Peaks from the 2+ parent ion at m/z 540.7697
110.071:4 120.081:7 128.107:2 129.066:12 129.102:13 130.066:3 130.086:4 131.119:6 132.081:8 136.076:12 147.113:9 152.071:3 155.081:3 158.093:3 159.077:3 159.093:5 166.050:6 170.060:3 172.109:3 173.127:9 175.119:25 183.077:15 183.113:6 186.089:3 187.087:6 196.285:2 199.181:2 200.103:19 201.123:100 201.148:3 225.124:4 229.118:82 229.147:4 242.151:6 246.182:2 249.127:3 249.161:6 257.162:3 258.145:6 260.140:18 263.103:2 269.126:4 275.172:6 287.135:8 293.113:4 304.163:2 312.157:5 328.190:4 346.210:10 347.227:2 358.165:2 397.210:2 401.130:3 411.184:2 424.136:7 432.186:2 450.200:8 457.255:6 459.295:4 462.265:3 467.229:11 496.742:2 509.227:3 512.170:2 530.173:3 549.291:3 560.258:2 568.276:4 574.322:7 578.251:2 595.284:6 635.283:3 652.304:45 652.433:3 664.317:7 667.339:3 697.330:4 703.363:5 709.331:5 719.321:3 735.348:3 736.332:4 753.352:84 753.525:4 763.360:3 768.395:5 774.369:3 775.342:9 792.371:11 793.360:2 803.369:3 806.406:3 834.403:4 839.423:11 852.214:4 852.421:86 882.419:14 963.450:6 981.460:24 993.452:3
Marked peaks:
y1 +R	175.12
y2 +E	304.16
y3 +Y	467.23
y4 +Q	595.28
y5 +G	652.30
y6 +T	753.35
y7 +V	852.42
y8 +E	981.46
b2 +VE	229.12
b3 +V	328.19
y1-NH3	158.09
y2-NH3	287.14
y3-NH3	450.20
y4-NH3	578.25
y5-NH3	635.28
y6-H2O	735.35
y6-NH3	736.33
y7-H2O	834.40
y8-H2O	963.45
a2	201.12
internal TG	159.08
internal GQ	186.09
internal VTG	258.15
internal YE	293.11
imm(Y)	136.08
Putative IDs:
#1 VEVTGQYER (high)
Formula: C46H73N13O17; Calculated monoisotopic mass: 1079.5247 Da; Intensity explained: 58%; Bond coverage: 8 of 8; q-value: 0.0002; Protein: Inter-alpha-trypsin inhibitor heavy chain H4 (ITIH4, Q14624); Residues: 767-775; Observed mass: 1079.525 Da; Stretches of unproven order: none

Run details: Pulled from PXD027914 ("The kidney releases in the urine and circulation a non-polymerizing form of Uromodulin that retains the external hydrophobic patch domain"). Derived from Homo sapiens. Sample conditions: material: urine; method: Orbitrap Exploris 480, FAIMS 3 compensation voltages, 180 min gradient. Protease: trypsin. How were the ions fragmented? By HCD.